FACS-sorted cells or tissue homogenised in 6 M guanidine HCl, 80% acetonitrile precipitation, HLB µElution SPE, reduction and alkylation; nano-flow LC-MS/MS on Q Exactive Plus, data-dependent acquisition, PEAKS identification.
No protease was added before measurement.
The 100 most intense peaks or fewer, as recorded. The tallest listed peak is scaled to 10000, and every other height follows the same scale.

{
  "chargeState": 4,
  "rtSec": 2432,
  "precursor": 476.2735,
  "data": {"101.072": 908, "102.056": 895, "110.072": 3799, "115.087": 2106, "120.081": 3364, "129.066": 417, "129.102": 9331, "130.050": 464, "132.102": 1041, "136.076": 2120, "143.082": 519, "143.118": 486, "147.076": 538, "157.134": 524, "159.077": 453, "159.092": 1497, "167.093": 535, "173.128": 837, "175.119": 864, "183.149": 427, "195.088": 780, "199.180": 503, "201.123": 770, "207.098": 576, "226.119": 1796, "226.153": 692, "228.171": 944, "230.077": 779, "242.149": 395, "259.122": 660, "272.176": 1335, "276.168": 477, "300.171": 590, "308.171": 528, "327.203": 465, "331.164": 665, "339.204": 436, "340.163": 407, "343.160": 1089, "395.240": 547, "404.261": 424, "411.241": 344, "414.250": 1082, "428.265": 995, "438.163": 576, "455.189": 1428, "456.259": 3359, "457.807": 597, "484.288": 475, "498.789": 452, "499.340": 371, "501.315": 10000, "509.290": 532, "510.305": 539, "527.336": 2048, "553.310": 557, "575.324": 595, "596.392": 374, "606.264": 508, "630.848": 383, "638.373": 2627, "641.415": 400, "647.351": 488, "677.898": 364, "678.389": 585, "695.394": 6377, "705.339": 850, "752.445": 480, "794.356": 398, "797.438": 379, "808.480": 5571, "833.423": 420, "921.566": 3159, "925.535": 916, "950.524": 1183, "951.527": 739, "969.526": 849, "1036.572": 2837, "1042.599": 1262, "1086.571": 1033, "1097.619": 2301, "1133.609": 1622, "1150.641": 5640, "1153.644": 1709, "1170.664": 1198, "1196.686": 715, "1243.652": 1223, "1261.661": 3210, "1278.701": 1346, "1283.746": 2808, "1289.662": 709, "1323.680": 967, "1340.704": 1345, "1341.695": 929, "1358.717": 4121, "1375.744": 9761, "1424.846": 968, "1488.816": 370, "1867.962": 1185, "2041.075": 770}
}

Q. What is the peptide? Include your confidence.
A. {"VKWLPQNDLLGHPKTR": "98%"}

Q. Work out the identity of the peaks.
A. imm Q = 101.072, imm H = 110.072, imm W = 159.092, internal-GH-CO = 167.093, y1 = 175.119, internal-GH = 195.088, internal-PQ = 226.119, internal-PK = 226.153, b2 = 228.171, internal-ND = 230.077, internal-WL-CO = 272.176, y2 = 276.168, internal-WL = 300.171, internal-LGH = 308.171, internal-PKT = 327.203, internal-LPQ = 339.204, internal-PQN = 340.163, internal-NDL = 343.160, y3 = 404.261, b3 = 414.250, internal-KWL = 428.265, internal-PQND = 455.189, y4-NH3 = 484.288, a4 = 499.340, y4 = 501.315, b4-NH3 = 510.305, b4 = 527.336, y11-H2O^2 = 630.848, y5 = 638.373, y6 = 695.394, b6 = 752.445, y7 = 808.480, y8 = 921.566, y10-NH3 = 1133.609, y10 = 1150.641, y11-NH3 = 1261.661, y11 = 1278.701, y12-NH3 = 1358.717, y12 = 1375.744, y13 = 1488.816

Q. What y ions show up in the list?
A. y1, y2, y3, y4, y5, y6, y7, y8, y10, y11, y12 and y13.

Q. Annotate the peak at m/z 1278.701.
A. You are looking at y11 at m/z 1278.701, which corresponds to the last 11 residues (QNDLLGHPKTR), charge 1+.